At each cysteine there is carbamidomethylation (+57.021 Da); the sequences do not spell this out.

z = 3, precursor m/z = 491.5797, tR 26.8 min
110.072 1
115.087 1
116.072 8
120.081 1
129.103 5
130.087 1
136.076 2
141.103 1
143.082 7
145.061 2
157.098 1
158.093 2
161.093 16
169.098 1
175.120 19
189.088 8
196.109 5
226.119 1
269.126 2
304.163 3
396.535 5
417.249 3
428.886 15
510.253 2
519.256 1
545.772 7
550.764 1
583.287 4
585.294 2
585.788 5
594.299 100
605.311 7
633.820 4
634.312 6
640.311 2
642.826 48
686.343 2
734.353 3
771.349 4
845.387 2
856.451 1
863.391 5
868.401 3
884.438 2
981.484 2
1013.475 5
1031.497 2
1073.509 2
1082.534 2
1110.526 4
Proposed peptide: TSPPAREEGMIER [99%]
PTMs: none | Formula: C60H101N19O22S | Mass error: +5.7 ppm | Intensity explained: 81% | Protein match: Voltage-gated potassium channel KCNC4 (KCNC4, Q03721) | Residues: 523-535 | Precursor neutral mass: 1471.717 Da | Residues whose order the peaks leave open: G9-M10
Peak assignments: [(141.103, "internal PA-CO"), (158.093, "y1-NH3"), (161.093, "a2"), (169.098, "internal PA"), (175.120, "y1"), (189.088, "b2"), (304.163, "y2"), (396.535, "y10^3+"), (417.249, "y3"), (428.886, "y11^3+"), (510.253, "y8^2+"), (545.772, "y9^2+"), (583.287, "internal PAREE"), (585.294, "b11^2+"), (585.788, "y10-NH3^2+"), (594.299, "y10^2+"), (605.311, "y5"), (633.820, "y11-H2O^2+"), (634.312, "y11-NH3^2+"), (640.311, "internal PAREEG"), (642.826, "y11^2+"), (686.343, "y12^2+"), (734.353, "y6"), (845.387, "y7-H2O"), (863.391, "y7"), (1073.509, "y9-NH3")]

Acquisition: Organism of origin: Homo sapiens. Fragmentation technique: HCD.